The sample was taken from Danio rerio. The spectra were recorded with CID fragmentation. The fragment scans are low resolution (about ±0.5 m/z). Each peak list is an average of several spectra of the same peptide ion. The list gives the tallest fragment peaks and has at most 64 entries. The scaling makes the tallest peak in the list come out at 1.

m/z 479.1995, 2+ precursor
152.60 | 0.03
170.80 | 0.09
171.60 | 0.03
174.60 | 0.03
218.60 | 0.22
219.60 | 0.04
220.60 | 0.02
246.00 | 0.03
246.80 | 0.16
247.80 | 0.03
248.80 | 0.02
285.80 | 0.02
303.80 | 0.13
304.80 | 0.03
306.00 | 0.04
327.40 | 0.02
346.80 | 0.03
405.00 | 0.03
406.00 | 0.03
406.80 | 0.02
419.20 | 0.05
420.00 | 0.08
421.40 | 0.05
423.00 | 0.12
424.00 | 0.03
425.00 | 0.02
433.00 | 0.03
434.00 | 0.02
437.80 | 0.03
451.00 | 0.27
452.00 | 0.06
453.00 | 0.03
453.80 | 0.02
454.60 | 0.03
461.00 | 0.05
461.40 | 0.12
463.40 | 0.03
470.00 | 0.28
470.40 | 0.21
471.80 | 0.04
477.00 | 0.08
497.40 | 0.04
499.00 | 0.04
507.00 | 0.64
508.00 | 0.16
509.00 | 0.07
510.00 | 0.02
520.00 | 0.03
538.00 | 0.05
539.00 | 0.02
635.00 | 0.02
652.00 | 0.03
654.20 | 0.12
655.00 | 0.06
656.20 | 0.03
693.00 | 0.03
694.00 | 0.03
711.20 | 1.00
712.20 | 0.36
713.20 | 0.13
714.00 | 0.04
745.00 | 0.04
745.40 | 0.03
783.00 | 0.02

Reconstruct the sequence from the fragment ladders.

Precursor: m/z 479.1995; charge: 2+; neutral mass: 956.384 Da.

y series, C-terminal end first, starting from the mass of water plus a proton (19.018):
y2 306.00: +286.98 = a gap consistent with M + R, or T + W
y3 420.00: +114.00 = N
y4 507.00: +87.00 = S
y5 654.20: +147.20 = F
y6 711.20: +57.00 = G
End of the y ladder to MH+: 246.19 = a gap consistent with D + M, or F + V, or M(+15.99) + V

b ladder (N-terminus first), start = proton (1.007):
b2 246.80: +245.79 = a gap consistent with D + M, or F + V, or M(+15.99) + V
b3 303.80: +57.00 = G
b4 451.00: +147.20 = F
b5 538.00: +87.00 = S
b6 652.00: +114.00 = N
b7 783.00: +131.00 = M
Step from the final b ion to the whole peptide (MH+ - H2O): 156.38 = R

Reading, N- to C-terminus: <gap 245.79>GFSNMR (unresolved stretches are given as masses).

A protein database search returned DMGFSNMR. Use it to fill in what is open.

The gap of 245.79 is DM, calculated 246.067.
The peptide's calculated mass is 956.384 Da.

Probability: 0.99
Fragment assignments:
  306.00 y2
  420.00 y3
  507.00 y4
  654.20 y5
  711.20 y6
  246.80 b2
  303.80 b3
  451.00 b4
  538.00 b5
  652.00 b6
  783.00 b7
  433.00 b4-H2O
  520.00 b5-H2O
  635.00 b6-NH3
  423.00 a4
  470.00 p-H2O^2+
  452.00 b4 isotope
  508.00 y4 isotope
  539.00 b5 isotope
  712.20 y6 isotope